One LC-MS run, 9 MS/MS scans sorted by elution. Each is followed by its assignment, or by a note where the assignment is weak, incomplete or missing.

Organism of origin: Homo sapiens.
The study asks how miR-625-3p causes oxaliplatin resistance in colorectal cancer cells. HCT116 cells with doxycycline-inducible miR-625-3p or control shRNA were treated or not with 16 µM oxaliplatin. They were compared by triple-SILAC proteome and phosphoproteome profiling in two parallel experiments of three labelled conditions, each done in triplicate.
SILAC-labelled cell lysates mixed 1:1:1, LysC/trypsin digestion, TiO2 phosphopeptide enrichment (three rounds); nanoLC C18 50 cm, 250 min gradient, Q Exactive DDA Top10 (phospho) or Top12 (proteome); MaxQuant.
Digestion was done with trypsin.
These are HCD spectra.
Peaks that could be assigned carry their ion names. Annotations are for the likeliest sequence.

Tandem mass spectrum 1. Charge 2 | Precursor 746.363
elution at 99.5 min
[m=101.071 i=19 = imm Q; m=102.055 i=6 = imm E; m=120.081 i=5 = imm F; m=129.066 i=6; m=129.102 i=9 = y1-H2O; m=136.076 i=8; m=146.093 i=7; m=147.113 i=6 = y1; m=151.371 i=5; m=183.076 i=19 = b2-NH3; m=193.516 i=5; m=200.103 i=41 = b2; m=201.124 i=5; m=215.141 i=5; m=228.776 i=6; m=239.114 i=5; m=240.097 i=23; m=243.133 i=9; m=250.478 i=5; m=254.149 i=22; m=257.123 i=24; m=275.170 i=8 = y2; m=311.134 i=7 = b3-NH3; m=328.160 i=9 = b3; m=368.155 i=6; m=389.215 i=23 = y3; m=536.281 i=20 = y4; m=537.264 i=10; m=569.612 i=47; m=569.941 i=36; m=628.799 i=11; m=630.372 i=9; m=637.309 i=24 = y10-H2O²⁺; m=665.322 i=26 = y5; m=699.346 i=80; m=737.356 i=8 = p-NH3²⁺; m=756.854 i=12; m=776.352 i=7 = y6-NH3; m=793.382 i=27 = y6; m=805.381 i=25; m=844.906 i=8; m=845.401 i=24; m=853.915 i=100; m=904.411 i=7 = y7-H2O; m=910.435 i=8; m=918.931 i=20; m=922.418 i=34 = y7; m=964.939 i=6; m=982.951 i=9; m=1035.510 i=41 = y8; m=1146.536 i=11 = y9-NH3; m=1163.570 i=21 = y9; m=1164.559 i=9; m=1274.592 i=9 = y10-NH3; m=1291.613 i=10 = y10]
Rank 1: AQQQLEQEFNQK via the M+1 peak
Estimated confidence: 90%
Calculated mass: 1489.7161 Da

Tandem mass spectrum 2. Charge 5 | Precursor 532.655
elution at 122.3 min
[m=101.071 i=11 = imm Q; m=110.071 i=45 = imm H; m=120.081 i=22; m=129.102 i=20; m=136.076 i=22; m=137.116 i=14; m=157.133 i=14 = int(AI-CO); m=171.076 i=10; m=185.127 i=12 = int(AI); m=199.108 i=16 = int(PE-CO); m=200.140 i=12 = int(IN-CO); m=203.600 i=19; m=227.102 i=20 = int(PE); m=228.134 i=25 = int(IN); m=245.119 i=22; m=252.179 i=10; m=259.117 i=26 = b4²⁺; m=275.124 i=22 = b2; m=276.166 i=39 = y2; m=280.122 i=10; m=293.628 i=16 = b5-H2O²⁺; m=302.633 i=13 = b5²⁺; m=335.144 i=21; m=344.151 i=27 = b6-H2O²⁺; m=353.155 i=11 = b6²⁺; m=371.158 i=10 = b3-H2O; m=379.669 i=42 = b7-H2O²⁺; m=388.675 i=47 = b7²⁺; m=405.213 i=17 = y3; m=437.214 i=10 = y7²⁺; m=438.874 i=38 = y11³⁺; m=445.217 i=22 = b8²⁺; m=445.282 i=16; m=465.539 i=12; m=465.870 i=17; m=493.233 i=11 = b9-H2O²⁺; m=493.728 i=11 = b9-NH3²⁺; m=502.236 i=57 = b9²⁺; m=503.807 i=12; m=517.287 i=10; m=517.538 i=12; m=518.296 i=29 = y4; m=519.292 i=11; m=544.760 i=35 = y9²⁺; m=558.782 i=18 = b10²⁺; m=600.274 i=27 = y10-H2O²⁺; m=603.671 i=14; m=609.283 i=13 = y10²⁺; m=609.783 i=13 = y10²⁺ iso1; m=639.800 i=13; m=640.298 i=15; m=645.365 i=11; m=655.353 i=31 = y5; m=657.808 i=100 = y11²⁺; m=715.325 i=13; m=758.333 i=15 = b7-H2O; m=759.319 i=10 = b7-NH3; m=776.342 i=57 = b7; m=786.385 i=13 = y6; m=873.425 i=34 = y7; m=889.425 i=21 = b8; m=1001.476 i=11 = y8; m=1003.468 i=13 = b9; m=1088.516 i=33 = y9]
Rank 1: HHNQSTAINLNNPESQSMHLETR via the M+1 peak
Estimated confidence: 80%
Competing matches: HHNQSTAINLNN[+0.9840]PESQSMHLETR - 10%

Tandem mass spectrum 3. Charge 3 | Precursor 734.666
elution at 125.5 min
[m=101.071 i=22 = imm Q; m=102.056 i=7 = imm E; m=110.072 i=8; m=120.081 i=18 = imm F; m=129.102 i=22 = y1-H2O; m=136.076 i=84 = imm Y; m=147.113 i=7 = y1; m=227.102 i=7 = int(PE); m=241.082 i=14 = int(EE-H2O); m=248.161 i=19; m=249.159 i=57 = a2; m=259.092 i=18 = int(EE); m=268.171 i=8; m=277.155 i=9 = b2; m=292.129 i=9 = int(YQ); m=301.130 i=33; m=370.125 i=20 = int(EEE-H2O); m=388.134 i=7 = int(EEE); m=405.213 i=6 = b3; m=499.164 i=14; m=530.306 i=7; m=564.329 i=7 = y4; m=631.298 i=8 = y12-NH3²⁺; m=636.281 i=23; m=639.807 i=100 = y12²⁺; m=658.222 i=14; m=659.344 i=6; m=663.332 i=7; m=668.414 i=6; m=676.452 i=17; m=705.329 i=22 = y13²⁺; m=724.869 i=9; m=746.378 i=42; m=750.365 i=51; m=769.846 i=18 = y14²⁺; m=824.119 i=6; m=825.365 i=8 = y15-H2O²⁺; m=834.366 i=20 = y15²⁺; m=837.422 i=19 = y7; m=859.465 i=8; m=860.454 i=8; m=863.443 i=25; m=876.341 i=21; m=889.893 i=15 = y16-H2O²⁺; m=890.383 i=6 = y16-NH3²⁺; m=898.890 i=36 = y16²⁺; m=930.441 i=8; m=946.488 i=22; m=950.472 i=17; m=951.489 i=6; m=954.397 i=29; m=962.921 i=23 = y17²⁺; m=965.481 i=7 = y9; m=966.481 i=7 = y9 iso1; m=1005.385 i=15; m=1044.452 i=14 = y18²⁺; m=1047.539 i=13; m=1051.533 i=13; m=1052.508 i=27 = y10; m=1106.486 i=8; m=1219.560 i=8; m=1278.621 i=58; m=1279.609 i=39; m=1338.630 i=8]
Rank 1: IYQEEEMPESGAGSEFNRK via the M+1 peak
Estimated confidence: 90%
Calculated mass: 2199.9743 Da

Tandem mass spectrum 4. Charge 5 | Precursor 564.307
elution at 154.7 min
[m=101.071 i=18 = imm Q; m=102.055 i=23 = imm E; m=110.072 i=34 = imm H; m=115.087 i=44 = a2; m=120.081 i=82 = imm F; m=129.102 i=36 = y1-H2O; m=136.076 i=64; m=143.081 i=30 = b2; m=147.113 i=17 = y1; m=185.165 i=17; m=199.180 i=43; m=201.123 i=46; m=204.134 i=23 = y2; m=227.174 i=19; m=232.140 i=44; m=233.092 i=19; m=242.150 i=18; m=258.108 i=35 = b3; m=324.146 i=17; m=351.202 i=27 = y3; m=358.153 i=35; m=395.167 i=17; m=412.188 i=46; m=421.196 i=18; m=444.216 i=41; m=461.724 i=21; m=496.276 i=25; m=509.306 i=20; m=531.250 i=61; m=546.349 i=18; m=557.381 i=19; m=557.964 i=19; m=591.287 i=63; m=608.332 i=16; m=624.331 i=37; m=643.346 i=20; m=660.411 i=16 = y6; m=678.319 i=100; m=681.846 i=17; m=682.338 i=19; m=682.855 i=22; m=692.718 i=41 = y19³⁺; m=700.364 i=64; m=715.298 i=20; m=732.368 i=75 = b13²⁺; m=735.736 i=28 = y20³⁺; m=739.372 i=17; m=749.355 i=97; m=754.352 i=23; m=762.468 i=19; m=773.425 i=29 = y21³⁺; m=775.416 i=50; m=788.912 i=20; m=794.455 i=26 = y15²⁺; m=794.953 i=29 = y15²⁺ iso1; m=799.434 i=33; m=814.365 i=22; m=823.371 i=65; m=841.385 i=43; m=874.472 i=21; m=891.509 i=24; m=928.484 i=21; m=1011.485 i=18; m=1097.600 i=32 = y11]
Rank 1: AADLQLEMTQKPHKKPGPGEPLVFGK via the M+1 peak
Estimated confidence: 55%
Competing matches: AADLQ[+0.9840]LEMTQKPHKKPGPGEPLVFGK - 20%; AADLQLEMTQ[+0.9840]KPHKKPGPGEPLVFGK - 15%

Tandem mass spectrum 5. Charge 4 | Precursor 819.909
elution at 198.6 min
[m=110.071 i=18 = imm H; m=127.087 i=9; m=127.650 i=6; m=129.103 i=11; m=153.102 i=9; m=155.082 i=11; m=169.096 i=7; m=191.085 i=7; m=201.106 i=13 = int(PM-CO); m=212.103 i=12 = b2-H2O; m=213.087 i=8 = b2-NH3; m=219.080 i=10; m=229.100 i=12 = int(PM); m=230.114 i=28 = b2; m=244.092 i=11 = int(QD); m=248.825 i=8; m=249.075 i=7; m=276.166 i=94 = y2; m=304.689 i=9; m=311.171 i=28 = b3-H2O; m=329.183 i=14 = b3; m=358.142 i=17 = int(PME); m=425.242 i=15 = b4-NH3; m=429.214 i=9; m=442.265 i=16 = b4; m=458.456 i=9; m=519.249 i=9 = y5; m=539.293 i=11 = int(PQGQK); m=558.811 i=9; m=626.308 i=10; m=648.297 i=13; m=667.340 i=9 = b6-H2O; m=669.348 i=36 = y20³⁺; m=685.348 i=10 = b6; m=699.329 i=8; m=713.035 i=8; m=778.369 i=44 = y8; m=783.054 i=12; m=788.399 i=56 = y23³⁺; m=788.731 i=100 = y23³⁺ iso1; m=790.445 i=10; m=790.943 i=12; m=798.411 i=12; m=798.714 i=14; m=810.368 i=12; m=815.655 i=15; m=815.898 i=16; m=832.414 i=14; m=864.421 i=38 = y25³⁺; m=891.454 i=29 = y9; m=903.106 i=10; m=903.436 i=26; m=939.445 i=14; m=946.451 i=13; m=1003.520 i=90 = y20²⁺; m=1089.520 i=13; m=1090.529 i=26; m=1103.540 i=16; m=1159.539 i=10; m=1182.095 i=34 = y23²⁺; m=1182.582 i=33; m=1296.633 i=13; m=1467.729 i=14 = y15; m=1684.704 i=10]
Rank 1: QTVIQDPMPMEPQGQKPLASAHLTSAAGDTR via the M+1 peak
Estimated confidence: 90%
Calculated mass: 3274.6074 Da

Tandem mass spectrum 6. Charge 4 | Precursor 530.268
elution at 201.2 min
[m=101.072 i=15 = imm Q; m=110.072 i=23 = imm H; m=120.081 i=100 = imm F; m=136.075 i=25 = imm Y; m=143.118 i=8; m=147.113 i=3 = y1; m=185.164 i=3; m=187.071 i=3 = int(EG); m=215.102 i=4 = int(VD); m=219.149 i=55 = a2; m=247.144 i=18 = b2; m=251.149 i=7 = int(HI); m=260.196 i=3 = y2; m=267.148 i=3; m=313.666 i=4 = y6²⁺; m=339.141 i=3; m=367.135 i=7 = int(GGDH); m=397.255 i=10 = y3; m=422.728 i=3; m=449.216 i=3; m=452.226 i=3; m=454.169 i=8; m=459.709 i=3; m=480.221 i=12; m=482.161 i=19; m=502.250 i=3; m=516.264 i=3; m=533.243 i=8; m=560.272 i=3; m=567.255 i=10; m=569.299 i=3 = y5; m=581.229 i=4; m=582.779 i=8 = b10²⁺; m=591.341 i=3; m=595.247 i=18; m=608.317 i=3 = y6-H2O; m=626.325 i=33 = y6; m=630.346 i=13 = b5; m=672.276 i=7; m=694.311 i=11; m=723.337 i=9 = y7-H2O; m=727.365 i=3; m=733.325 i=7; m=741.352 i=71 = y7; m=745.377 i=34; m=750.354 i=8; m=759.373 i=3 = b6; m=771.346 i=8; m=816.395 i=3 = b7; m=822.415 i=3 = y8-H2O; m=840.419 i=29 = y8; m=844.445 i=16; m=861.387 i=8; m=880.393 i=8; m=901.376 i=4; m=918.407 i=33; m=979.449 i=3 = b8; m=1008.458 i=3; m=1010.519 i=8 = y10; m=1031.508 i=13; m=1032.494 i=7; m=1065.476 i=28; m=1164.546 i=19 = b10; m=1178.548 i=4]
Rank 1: VFFVHEGYQGLVDGGDHIK via the M+1 peak
Estimated confidence: 90%
Calculated mass: 2116.0378 Da

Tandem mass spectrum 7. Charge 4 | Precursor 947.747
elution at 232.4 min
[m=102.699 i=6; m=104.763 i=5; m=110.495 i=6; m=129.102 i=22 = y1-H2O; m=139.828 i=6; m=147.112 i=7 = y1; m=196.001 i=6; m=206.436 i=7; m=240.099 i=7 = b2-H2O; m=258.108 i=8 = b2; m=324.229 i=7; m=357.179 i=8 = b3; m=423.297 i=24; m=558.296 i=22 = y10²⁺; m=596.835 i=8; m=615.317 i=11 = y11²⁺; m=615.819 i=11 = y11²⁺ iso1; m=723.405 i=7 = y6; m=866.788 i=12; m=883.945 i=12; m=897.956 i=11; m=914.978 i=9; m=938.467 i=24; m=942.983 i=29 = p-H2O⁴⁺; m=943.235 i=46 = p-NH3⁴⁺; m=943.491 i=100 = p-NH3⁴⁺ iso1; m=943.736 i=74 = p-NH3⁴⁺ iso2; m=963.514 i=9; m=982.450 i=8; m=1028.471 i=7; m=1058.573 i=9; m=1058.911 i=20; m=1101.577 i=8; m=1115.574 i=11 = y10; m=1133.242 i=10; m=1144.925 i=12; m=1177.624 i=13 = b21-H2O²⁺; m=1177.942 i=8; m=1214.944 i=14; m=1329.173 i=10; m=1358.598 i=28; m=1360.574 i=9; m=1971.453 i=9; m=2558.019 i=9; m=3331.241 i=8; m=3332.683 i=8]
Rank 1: QEVEEWVASGNKRPHLSVILVGENPASHSYVLNK via the M+1 peak
Estimated confidence: 60%

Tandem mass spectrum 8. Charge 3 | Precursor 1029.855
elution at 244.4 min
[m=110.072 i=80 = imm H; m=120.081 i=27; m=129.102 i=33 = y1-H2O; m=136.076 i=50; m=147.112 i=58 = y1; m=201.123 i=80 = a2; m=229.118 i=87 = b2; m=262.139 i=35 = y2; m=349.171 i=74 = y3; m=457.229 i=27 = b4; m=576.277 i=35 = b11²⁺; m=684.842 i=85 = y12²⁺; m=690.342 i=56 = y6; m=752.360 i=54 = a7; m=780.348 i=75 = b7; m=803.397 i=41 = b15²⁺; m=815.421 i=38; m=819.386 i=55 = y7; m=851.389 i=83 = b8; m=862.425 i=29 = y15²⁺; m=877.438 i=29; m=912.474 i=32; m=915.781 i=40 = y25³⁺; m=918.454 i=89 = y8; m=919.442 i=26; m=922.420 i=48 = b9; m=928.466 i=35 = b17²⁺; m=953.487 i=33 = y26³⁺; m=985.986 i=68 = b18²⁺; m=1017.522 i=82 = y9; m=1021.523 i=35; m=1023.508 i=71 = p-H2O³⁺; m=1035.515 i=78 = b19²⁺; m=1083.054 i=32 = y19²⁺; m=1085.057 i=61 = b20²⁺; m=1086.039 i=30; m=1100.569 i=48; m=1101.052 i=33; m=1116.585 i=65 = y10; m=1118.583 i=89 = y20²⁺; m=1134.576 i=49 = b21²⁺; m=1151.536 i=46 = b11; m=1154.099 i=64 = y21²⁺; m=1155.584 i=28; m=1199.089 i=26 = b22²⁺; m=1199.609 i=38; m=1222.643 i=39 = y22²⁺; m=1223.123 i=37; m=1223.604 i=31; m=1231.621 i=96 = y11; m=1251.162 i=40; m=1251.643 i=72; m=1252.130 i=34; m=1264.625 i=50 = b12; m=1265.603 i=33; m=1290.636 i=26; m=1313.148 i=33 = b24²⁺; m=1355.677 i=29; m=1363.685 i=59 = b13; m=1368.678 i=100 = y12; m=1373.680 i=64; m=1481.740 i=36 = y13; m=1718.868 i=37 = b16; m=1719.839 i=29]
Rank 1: DLIDEGHAATQLVNQLHDVVVENNLSDK via the M+1 peak
Estimated confidence: 90%
Calculated mass: 3085.5316 Da

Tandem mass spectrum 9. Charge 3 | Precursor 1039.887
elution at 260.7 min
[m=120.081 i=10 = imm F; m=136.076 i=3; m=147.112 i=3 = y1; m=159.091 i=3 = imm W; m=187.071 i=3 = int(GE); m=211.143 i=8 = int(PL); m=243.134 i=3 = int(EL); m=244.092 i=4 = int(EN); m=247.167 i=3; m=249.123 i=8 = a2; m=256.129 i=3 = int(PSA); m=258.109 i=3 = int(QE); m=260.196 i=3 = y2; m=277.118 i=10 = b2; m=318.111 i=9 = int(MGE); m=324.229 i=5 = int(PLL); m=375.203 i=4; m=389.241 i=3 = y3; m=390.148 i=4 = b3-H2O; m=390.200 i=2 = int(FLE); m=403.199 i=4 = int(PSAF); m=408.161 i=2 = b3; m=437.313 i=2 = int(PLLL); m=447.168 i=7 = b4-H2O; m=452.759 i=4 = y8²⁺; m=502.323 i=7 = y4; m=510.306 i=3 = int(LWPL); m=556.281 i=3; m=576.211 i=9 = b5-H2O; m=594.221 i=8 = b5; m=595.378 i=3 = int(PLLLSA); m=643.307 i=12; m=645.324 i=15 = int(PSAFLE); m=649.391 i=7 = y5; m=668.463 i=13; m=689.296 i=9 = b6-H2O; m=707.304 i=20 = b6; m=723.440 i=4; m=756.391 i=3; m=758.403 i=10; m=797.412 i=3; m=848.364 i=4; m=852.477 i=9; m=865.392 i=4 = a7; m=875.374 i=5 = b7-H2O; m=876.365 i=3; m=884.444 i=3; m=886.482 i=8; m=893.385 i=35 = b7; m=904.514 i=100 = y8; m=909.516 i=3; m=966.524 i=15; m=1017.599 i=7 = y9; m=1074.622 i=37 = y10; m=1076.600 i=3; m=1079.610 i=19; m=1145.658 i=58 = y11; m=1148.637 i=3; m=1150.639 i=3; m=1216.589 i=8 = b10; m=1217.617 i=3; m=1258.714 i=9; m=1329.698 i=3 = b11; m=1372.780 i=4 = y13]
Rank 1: EFMGELWPLLLSAQENIAGIPSAFLELK via the M+1 peak
Estimated confidence: 90%
Calculated mass: 3115.6304 Da